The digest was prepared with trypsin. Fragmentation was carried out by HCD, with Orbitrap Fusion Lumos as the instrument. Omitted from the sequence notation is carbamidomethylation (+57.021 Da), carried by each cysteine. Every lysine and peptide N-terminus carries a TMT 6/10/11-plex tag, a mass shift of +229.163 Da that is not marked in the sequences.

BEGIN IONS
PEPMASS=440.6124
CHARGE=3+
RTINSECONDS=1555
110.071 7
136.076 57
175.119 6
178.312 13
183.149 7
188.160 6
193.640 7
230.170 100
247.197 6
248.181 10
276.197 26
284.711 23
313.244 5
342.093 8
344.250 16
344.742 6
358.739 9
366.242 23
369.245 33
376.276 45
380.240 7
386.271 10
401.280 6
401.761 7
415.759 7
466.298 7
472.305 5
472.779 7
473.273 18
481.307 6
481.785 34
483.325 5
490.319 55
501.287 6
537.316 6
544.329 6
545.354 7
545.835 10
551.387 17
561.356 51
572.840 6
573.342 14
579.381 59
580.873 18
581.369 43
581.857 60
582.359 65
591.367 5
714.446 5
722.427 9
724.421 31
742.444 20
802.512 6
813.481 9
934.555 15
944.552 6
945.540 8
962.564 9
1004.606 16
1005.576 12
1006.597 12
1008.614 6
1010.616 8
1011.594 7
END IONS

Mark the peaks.
230.170 (whole tag), 579.381 (b3-NH3), 136.076 (immonium Y), 490.319 (y2), 561.356 (y3), 376.276 (y1), 724.421 (y4), 742.444 (b4-NH3), 934.555 (y6), 386.271 (b1), 813.481 (b5-NH3), 193.640 (b1++), 466.298 (b2-NH3), 380.240 (b4++), 472.779 (b6++), 415.759 (b5++), 544.329 (y3-NH3), 944.552 (b6), 472.305 (y2-H2O), 483.325 (b2)

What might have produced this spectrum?
  RPIYANK (0.99)

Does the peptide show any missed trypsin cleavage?
None were missed.

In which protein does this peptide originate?
Eukaryotic translation initiation factor 5B (AT9943_LOCUS5686, A0A7G2E3E1), residues 519 to 525; the same sequence is also encoded elsewhere (other genes: 15).